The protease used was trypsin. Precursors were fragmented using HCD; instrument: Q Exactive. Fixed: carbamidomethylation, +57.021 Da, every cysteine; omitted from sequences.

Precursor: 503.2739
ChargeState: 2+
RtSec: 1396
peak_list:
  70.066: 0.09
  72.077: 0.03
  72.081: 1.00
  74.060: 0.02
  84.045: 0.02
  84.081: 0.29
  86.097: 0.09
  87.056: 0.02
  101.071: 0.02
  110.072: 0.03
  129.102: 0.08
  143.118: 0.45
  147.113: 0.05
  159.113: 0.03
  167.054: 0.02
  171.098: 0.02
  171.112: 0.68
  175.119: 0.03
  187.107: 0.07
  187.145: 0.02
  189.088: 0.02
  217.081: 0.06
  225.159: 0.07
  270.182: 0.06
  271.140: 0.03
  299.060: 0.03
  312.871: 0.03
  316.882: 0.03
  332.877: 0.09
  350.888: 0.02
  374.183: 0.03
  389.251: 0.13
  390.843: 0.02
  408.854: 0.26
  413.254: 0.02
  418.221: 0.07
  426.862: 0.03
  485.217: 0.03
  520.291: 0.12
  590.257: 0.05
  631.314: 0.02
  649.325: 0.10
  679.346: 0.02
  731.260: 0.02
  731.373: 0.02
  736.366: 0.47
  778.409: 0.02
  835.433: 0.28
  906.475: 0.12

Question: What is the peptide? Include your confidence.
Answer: VAVSEMK(gg)K (confident)

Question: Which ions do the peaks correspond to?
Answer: 72.081 = imm. V; 84.045 = imm. E-H2O; 84.081 = imm. K-NH3; 129.102 = y1-H2O; 143.118 = a2; 147.113 = y1; 159.113 = VS-CO internal; 171.112 = b2; 187.107 = VS internal; 189.088 = SE-CO internal; 217.081 = SE internal; 270.182 = b3; 374.183 = MK(gg) internal; 389.251 = y2; 418.221 = y6 2+; 520.291 = y3; 590.257 = SEMK(gg) internal; 736.366 = y5; 835.433 = y6; 906.475 = y7

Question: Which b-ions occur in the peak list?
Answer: b2 and b3.

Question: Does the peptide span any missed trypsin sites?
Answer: The peptide contains none.